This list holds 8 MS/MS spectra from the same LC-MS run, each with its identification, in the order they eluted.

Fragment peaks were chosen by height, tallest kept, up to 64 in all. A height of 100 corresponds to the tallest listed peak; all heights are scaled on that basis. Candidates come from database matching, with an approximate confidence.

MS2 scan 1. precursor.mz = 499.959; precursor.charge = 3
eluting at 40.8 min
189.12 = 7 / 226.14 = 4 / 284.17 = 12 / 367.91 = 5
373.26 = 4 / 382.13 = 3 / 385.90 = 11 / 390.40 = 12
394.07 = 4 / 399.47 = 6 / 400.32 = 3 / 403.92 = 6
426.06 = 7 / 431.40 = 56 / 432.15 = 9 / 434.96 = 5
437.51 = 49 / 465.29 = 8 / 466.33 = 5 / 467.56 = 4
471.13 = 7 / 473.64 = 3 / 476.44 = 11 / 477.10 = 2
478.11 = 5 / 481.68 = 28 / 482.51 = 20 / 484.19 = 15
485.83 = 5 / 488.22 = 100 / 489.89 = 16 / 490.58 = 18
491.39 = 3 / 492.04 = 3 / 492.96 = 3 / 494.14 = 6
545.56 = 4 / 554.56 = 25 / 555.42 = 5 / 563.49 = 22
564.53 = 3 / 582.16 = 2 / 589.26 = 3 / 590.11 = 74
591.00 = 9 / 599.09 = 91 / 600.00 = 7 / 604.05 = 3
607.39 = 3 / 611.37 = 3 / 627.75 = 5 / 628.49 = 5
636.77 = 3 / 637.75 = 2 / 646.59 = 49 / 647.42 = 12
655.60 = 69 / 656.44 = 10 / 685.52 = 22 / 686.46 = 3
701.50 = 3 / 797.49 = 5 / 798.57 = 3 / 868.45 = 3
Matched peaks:
y11(2+): 599.09
y10(2+): 563.49
y9-H2O(2+): 489.89
b5-H2O: 484.19
b3-H2O: 284.17
y7-H2O(2+): 390.40
y7: 797.49
b4: 373.26
y5-H2O: 611.37
b7: 701.50
y8: 868.45
Top candidate: TTVAEKAPAEKKPK (99%)
Modifications: none
Calculated mass: 1496.8562 Da
Cleavages seen: 4 of 13
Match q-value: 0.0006
Order not shown by the fragments: T1-V3, E5-K6, P8-K14

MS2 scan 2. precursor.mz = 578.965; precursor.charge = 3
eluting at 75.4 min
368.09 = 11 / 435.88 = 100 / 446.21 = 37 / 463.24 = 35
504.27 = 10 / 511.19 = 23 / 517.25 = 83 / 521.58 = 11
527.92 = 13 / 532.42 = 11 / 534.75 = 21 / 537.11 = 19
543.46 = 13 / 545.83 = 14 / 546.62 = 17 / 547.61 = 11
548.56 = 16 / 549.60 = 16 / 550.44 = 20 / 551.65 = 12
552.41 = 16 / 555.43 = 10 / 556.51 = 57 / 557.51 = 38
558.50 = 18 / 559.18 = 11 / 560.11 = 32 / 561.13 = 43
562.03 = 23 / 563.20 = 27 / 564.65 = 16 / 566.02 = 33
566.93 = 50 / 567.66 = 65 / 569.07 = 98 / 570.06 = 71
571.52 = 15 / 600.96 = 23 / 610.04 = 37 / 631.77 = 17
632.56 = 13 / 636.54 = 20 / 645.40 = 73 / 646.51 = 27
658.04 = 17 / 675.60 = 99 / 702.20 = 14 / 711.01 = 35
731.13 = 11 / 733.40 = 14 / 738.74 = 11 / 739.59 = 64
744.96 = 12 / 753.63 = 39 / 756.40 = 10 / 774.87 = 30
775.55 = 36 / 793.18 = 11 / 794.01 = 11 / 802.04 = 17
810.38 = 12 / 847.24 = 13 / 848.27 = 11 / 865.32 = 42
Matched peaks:
y8(2+): 435.88
y12(2+): 675.60
y5 or y9(2+): 517.25
y6 or b13(2+): 645.40
y10(2+): 567.66
y14(2+): 739.59
b9: 865.32
b12(2+): 610.04
y4: 446.21
y13(2+): 711.01
y15(2+): 774.87
y11(2+): 631.77
b8: 702.20
b11(2+): 545.83
b5-H2O: 368.09
Top candidate: ADAGASKTYPQQAGTIR (99%)
Modifications: none
Calculated mass: 1733.8697 Da
Cleavages seen: 11 of 16
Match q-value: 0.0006
Order not shown by the fragments: A1-D2, P10-Q11, G14-R17

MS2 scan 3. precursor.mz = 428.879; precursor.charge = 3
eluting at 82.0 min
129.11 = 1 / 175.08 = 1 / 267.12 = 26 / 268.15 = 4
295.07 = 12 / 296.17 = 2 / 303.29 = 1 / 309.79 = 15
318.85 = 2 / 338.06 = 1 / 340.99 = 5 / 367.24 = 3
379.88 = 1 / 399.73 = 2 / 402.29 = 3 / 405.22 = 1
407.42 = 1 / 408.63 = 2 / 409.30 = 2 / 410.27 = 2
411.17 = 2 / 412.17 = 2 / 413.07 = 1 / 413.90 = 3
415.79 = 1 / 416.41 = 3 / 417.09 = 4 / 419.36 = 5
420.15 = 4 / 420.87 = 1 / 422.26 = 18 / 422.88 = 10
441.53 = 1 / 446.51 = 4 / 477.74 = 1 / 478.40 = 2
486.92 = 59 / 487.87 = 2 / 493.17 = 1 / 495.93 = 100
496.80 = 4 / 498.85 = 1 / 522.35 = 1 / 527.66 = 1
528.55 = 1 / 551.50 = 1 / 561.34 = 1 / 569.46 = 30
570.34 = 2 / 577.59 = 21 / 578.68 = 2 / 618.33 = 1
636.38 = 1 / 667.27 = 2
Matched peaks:
y8(2+): 495.93
y8-H2O(2+): 486.92
y9(2+): 569.46
a2: 267.12
y7-H2O(2+): 422.26
y5(2+): 309.79
b2: 295.07
y3: 402.29
y6(2+): 367.24
b5: 667.27
Top candidate: FFEQDSEVKR (99%)
Modifications: none
Calculated mass: 1283.6146 Da
Cleavages seen: 5 of 9
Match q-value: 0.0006
Order not shown by the fragments: E3-Q4, S6-E7, V8-R10

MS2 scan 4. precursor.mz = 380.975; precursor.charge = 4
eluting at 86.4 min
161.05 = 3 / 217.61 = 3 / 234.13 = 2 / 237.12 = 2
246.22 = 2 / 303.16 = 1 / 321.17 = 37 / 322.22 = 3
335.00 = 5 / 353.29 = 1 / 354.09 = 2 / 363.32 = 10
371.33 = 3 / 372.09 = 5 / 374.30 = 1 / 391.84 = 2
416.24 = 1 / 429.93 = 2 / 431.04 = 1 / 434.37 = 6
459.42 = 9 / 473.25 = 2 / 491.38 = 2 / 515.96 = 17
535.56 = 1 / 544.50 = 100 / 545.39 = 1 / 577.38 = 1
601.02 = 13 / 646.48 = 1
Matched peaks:
b10(2+): 544.50
y3: 321.17
b9(2+): 515.96
b11(2+): 601.02
b10(3+): 363.32
b8(2+): 459.42
y4: 434.37
y3(2+): 161.05
y4(2+): 217.61
Top candidate: VLKQVHPDIGISSK (90%)
Modifications: none
Calculated mass: 1519.8722 Da
Cleavages seen: 4 of 13
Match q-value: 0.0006
Order not shown by the fragments: V1-D8, S12-K14

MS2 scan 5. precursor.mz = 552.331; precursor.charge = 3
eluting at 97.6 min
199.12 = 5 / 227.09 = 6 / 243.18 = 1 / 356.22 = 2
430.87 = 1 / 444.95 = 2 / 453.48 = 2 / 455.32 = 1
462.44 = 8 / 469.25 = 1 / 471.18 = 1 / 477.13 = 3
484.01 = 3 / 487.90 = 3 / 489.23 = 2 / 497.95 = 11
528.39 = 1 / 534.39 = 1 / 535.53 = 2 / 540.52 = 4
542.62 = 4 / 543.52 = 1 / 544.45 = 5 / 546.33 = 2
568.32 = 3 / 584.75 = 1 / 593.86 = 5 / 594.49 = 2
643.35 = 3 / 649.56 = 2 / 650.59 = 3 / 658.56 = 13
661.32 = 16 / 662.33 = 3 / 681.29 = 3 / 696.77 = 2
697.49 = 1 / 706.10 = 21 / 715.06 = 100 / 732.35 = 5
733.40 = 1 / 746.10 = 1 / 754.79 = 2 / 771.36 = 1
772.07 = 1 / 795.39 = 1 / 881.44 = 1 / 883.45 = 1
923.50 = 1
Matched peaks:
y14(2+): 715.06
y7: 661.32
y13(2+): 658.56
b9(2+): 497.95
b8(2+): 462.44
b2: 227.09
y11(2+): 544.45
y12(2+): 593.86
y8: 732.35
a2: 199.12
y7-H2O: 643.35
y10(2+): 487.90
y7 M+1: 662.33
b5: 568.32
b6: 681.29
y8 M+1: 733.40
Top candidate: LILEVINKADGTAAVK (99%)
Modifications: none
Calculated mass: 1653.9665 Da
Cleavages seen: 7 of 15
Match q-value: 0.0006
Order not shown by the fragments: N7-K8, D10-K16

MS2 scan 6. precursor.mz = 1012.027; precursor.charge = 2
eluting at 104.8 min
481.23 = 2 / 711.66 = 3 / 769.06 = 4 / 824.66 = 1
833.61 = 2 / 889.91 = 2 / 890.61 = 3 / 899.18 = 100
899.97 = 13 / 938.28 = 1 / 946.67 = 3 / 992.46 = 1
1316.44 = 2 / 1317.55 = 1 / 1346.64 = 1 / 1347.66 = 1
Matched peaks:
y16(2+): 899.18
y16-H2O(2+): 889.91
y11: 1316.44
y11 M+1: 1317.55
b13: 1346.64
b13 M+1: 1347.66
Top candidate: LIPGPTKPSLNDLWDDEI (90%)
Modifications: none
Calculated mass: 2022.0310 Da
Cleavages seen: 3 of 17
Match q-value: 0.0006
Order not shown by the fragments: P3-K7, P8-L13, W14-I18

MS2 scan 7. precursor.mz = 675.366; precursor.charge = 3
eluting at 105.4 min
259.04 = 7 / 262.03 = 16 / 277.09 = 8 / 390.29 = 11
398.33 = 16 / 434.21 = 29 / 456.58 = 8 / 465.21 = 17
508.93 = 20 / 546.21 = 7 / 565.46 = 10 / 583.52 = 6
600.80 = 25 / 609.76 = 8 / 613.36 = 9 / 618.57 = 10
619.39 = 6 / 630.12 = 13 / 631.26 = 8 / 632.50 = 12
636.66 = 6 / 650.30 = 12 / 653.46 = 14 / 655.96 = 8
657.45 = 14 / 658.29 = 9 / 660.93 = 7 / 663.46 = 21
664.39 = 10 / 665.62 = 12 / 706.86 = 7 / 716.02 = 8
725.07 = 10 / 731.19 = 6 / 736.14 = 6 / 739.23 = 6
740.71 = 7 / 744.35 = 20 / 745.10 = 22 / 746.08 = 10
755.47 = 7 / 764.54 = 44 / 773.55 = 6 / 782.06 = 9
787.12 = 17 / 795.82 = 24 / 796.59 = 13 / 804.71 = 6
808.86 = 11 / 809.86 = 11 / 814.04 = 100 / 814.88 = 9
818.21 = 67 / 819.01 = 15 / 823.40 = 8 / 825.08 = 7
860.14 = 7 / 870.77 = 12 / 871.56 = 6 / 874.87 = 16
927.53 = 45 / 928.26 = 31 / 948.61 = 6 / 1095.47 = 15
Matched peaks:
y16(2+): 814.04
y18(2+): 927.53
y15(2+): 764.54
y4: 434.21
y12(2+): 600.80
b16(2+): 795.82
y10(2+): 508.93
b16-H2O(2+): 787.12
y9(2+): 465.21
y2: 262.03
b4: 398.33
b11: 1095.47
y13(2+): 650.30
y17(2+): 870.77
y11(2+): 565.46
y14(2+): 706.86
y15-H2O(2+): 755.47
b15(2+): 739.23
Top candidate: GLNIVDLVALSGSHTIGDSR (99%)
Modifications: none
Calculated mass: 2023.0698 Da
Cleavages seen: 13 of 19
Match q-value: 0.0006
Order not shown by the fragments: G1-L2, G12-T15, G17-D18, S19-R20

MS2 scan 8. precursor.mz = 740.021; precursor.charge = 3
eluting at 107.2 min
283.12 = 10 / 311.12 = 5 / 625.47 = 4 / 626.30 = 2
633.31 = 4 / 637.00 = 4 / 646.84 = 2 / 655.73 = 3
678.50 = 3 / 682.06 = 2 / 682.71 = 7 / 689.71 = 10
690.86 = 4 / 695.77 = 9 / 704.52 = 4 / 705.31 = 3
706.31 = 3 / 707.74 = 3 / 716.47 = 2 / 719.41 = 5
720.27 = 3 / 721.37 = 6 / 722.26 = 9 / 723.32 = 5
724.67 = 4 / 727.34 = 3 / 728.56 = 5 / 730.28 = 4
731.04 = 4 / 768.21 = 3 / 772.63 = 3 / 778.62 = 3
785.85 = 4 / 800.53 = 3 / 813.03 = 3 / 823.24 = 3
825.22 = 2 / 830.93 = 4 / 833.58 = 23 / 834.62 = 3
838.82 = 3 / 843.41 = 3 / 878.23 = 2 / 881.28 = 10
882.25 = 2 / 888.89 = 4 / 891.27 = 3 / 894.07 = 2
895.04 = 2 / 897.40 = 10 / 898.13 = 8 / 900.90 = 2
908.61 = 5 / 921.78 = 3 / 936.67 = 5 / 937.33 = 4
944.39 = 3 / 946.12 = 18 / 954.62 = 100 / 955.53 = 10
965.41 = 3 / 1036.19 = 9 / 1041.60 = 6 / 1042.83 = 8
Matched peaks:
y15(2+): 954.62
y13(2+) or b13-H2O(2+): 833.58
y14(2+) or b14-H2O(2+): 897.40
a2: 283.12
y16(2+): 1036.19
b11-H2O(2+) or b11-NH3(2+): 695.77
y8: 1041.60
b2: 311.12
y11(2+): 678.50
Top candidate: FYNQYFNTVDDFEKLFK (90%)
Modifications: none
Calculated mass: 2217.0419 Da
Cleavages seen: 4 of 16
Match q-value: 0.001
Order not shown by the fragments: N3-F6, N7-V9, D10-K17

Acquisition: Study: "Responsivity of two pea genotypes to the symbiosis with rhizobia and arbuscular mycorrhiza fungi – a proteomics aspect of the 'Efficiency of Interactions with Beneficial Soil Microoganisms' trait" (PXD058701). Material from Lathyrus oleraceus was analysed. Recorded for this sample: strain: k-3358 (low responsive); material: root; treatment: Rhizobium leguminosarum bv. viciae RCAM 1026 + arbuscular mycorrhizal fungi; time: 4 weeks growth; medium: non-sterile soil. Digested with trypsin. Tandem mass spectra were obtained on LTQ Orbitrap by means of CID fragmentation. Fragment m/z values are accurate only to about 0.5.